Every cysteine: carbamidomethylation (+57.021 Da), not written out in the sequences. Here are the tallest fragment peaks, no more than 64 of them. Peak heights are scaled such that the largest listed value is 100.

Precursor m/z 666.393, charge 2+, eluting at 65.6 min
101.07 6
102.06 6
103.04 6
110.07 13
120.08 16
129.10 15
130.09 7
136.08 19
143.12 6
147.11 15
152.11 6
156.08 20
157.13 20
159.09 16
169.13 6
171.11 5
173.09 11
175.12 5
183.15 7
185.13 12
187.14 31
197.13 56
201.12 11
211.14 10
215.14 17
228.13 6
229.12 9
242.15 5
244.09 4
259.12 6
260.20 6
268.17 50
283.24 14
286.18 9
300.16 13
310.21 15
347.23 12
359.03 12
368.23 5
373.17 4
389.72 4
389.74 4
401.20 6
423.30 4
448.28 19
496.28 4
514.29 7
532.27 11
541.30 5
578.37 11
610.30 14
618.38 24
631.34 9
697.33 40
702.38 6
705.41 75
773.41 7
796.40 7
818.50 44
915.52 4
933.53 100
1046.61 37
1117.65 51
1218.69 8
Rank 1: LTALDISGLTSLK (confidence 99%)
Modified residues: none
Formula: C59H106N14O20
Cleavages seen: 11 of 12
Measured neutral mass: 1330.771 Da
Peak annotations: y_9 at 933.53 | y_7 at 705.41 | b_2-H2O at 197.13 | y_11 at 1117.65 | b_3-H2O at 268.17 | y_8 at 818.50 | y_10 at 1046.61 | a_2 at 187.14 | y_6 at 618.38 | AL-CO internal at 157.13 | y_4 at 448.28 | b_2 at 215.14 | y_1 at 147.11 | y_1-H2O at 129.10 | ALD internal at 300.16 | y_3 at 347.23 | AL internal at 185.13 | TA internal at 173.09 | IS internal at 201.12 | LD internal at 229.12 | b_3 at 286.18 | y_12 at 1218.69 | b_5 at 514.29 | y_1-NH3 at 130.09 | TALD internal at 401.20 | GL-CO internal at 143.12 | y_2 at 260.20 | GL internal at 171.11 | b_5-H2O at 496.28 | y_9-H2O at 915.52 | DISG internal at 373.17

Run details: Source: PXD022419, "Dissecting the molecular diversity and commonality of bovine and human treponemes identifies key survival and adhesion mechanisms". Experimental condition: organism: Treponema phagedenis; material: cell pellet. Protease used: trypsin. These spectra were measured on Q Exactive.